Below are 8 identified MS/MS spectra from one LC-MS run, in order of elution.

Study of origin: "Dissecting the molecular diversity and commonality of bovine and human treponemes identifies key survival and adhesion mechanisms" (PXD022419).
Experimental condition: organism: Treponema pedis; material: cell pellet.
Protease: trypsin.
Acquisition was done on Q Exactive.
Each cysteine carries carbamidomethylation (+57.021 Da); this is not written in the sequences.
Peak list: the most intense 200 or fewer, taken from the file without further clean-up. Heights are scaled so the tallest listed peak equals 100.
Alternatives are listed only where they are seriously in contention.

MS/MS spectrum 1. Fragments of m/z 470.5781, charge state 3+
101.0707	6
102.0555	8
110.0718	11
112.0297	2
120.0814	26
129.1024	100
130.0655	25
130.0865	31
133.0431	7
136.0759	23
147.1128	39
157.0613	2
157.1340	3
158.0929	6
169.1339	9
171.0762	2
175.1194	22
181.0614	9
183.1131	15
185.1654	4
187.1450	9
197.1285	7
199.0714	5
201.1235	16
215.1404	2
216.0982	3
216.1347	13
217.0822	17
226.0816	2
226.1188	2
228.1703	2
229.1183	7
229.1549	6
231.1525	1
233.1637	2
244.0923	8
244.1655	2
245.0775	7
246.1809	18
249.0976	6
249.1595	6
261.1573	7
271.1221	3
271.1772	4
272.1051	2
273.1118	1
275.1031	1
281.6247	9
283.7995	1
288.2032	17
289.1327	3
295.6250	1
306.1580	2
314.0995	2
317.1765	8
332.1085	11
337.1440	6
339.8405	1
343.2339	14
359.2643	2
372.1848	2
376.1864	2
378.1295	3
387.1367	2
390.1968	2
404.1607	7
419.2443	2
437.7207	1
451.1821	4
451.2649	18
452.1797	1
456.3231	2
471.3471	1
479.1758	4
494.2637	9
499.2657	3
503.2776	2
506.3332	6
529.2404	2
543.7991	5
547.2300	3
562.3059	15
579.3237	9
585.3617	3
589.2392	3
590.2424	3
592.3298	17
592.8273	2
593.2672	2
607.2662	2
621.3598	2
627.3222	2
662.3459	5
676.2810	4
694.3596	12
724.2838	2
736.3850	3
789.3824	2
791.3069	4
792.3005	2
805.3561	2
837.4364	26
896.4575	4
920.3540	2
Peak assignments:
147.1128 y1 +K
246.1809 y2 +V
359.2643 y3 +L
506.3332 y4 +F
621.3598 y5 +D
736.3850 y6 +D
837.4364 y7 +T
229.1183 b2 +LD
129.1024 y1-H2O
130.0865 y1-NH3
228.1703 y2-H2O
229.1549 y2-NH3
201.1235 a2
314.0995 internal DES-H2O
332.1085 internal DES
376.1864 internal DFL
378.1295 internal DDF
479.1758 internal TDDF
102.0555 Imm-E
120.0814 Imm-F
ID: LDESKTDDFLVK
Estimated confidence: 99%
Probable second peptide in the scan: CKDWQDQYLR/3 at m/z 471.22, with y1 175.1194, y2 288.2032, b2 289.1327, b3 404.1607, y3 451.2649, y4 579.3237, b4 590.2424

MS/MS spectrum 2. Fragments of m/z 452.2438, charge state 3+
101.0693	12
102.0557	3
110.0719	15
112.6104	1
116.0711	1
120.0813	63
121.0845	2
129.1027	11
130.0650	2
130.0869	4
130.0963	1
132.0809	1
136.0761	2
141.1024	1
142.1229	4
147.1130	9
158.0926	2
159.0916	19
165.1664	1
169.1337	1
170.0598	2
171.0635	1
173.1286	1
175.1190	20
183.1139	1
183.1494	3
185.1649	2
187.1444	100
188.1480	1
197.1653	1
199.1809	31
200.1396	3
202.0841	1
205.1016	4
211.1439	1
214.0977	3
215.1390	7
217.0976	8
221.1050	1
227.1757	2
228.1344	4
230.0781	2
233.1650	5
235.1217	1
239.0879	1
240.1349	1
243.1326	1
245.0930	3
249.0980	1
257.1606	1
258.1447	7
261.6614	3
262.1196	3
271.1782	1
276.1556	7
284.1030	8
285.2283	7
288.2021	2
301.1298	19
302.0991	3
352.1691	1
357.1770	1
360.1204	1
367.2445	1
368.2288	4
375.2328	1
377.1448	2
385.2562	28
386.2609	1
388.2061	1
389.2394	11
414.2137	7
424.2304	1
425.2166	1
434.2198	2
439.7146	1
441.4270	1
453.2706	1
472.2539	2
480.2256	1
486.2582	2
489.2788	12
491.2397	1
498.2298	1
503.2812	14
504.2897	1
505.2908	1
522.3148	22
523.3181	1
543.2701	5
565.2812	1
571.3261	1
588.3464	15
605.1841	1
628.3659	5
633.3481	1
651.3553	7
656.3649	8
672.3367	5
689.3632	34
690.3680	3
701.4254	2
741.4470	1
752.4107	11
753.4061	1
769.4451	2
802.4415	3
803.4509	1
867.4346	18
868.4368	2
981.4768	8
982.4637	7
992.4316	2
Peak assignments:
175.1190 y1 +R
288.2021 y2 +L
385.2562 y3 +P
522.3148 y4 +H
261.6614 y4 2+
651.3553 y5 +E
752.4107 y6 +T
867.4346 y7 +D
434.2198 y7 2+
981.4768 y8 +N
491.2397 y8 2+
227.1757 b2 +LI
158.0926 y1-NH3
271.1782 y2-NH3
367.2445 y3-H2O
368.2288 y3-NH3
633.3481 y5-H2O
425.2166 y7-H2O 2+
199.1809 a2
377.1448 internal FND
102.0557 Imm-E
110.0719 Imm-H
120.0813 Imm-F
121.0845 Imm-F M+1
386.2609 y3 M+1
523.3181 y4 M+1
868.4368 y7 M+1
ID: LIFNDTEHPLR
Estimated confidence: 99%

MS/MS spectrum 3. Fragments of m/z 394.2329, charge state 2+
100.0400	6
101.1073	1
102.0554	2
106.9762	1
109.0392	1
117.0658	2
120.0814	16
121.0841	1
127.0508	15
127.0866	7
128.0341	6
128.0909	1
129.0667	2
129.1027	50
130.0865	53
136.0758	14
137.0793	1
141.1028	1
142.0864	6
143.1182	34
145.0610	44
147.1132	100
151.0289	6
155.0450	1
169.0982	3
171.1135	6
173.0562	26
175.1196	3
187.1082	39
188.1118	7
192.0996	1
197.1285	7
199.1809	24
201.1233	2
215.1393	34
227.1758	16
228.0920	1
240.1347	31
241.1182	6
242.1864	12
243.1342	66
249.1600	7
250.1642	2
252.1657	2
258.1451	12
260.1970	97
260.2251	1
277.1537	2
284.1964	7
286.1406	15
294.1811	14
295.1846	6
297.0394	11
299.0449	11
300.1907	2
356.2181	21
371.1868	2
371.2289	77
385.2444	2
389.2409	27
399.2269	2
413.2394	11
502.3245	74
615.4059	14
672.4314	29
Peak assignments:
147.1132 y1 +K
389.2409 y3 +IE
502.3245 y4 +I
615.4059 y5 +L
672.4314 y6 +G
173.0562 b2 +DG
286.1406 b3 +L
399.2269 b4 +I
129.1027 y1-H2O
130.0865 y1-NH3
371.2289 y3-H2O
155.0450 b2-H2O
145.0610 a2
258.1451 a3
143.1182 internal GL-CO
171.1135 internal GL
199.1809 internal LI-CO
215.1393 internal IE-CO
227.1758 internal LI
243.1342 internal IE
284.1964 internal GLI
356.2181 internal IIE
101.1073 Imm-K
102.0554 Imm-E
ID: DGLIIEK
Estimated confidence: 90%
Could also be: DGLIEIK, 5%

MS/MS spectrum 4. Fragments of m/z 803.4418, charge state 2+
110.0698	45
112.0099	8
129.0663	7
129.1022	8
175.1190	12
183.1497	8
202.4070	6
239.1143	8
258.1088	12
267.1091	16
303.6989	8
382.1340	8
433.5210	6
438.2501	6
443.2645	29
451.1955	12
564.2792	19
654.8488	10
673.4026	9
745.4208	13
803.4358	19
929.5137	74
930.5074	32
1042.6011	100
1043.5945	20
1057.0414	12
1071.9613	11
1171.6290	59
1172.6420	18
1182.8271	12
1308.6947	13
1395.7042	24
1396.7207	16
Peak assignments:
175.1190 y1 +R
673.4026 y6
929.5137 y9 +GQA
1042.6011 y10 +I
1171.6290 y11 +E
1308.6947 y12 +H
654.8488 y12 2+
1395.7042 y13 +S
564.2792 b5
183.1497 a2
803.4358 p 2+
239.1143 internal HE-CO
267.1091 internal HE
451.1955 internal PSHE
110.0698 Imm-H
1172.6420 y11 M+1
ID: LPSHEIGQAALNSLR
Estimated confidence: 90%

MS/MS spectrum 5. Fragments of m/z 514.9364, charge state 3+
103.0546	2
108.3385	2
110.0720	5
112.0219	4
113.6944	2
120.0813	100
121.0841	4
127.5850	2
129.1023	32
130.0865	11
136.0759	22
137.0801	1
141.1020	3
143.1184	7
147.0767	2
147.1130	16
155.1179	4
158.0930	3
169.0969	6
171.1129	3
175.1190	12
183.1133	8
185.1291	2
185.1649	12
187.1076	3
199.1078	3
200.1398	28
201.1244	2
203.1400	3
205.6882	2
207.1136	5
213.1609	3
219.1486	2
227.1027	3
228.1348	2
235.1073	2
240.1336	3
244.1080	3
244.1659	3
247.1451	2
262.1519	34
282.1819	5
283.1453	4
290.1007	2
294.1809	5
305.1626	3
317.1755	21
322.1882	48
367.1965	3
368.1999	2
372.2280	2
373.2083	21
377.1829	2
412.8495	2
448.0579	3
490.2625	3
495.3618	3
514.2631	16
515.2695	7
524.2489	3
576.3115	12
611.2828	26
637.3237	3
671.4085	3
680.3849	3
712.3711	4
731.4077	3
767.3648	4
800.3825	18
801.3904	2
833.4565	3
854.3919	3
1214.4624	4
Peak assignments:
175.1190 y1 +R
322.1882 y2 +F
524.2489 y4 +SD
611.2828 y5 +S
767.3648 y7 +GV
854.3919 y8 +S
372.2280 b4
576.3115 b6 +FG
833.4565 b9 +ISG
158.0930 y1-NH3
305.1626 y2-NH3
199.1078 b2-NH3
290.1007 internal SSD
120.0813 Imm-F
121.0841 Imm-F M+1
ID: KSGVFGISGVSSDFR
Estimated confidence: 99%

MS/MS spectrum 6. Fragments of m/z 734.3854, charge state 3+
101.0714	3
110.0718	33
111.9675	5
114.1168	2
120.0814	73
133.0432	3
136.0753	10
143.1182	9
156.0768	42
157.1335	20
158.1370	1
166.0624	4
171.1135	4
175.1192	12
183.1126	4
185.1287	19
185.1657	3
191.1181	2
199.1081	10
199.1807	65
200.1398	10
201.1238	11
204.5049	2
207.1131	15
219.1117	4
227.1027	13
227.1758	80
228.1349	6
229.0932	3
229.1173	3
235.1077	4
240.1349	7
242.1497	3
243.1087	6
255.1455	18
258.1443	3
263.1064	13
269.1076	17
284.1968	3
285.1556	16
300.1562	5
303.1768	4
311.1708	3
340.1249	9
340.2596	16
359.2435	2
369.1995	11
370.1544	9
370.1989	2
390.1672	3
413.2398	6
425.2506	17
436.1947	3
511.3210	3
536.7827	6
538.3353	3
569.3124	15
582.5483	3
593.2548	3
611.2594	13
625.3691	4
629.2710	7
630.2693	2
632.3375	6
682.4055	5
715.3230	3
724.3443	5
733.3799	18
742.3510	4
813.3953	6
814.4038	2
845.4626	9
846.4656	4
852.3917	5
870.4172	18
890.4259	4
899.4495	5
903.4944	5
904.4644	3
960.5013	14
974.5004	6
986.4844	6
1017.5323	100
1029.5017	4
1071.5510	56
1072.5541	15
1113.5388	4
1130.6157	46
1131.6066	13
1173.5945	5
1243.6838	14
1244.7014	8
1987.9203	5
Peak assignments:
175.1192 y1 +R
369.1995 y3 +HG
569.3124 y5 +TV
682.4055 y6 +I
845.4626 y7 +Y
974.5004 y8 +E
1071.5510 y9 +P
185.1287 b2 +LA
413.2398 b4 +ID
157.1335 a2
300.1562 internal AID
390.1672 internal PEY
101.0714 Imm-Q
110.0718 Imm-H
120.0814 Imm-F
136.0753 Imm-Y
158.1370 a2 M+1
370.1989 y3 M+1
846.4656 y7 M+1
1072.5541 y9 M+1
ID: LAIDIQNNFTPEYITVHGR
Estimated confidence: 99%

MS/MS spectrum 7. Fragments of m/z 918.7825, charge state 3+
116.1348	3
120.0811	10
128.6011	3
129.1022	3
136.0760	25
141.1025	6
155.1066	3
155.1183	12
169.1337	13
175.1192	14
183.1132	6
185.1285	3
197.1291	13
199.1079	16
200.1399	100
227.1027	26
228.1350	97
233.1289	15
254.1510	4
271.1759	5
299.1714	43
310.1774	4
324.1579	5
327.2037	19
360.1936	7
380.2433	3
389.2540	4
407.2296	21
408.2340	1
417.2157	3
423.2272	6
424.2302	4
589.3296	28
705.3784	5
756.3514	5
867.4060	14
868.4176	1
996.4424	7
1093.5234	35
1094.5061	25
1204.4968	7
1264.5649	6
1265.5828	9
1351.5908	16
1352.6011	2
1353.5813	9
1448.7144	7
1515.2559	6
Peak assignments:
175.1192 y1 +R
389.2540 y3 +TI
589.3296 y5 +AE
867.4060 y7 +YD
1093.5234 y9 +PE
1264.5649 y11 +GN
1351.5908 y12 +S
228.1350 b2 +NI
299.1714 b3 +A
200.1399 a2
271.1759 a3
169.1337 internal PV-CO
185.1285 internal IA
197.1291 internal PV
199.1079 internal PE-CO
227.1027 internal PE
324.1579 internal PEP
360.1936 internal PVY
423.2272 internal PEPV
120.0811 Imm-F
136.0760 Imm-Y
1352.6011 y12 M+1
ID: NIAFPEPVYTASLSGNPEYDAETIR
Estimated confidence: 90%

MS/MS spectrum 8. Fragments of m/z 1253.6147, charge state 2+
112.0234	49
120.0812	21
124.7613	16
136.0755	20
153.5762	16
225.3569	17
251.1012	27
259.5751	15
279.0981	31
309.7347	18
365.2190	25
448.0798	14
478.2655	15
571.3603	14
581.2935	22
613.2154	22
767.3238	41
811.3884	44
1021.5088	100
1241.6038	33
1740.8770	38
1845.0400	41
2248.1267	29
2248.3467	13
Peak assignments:
365.2190 y3 +FAK
581.2935 y5 +SE
811.3884 y7 +TE
1021.5088 y9 +PI
1241.6038 y11 +GY
279.0981 b2 +DY
251.1012 a2
120.0812 Imm-F
136.0755 Imm-Y
ID: DYFNNILASQVGYPITESEFAK
Estimated confidence: 90%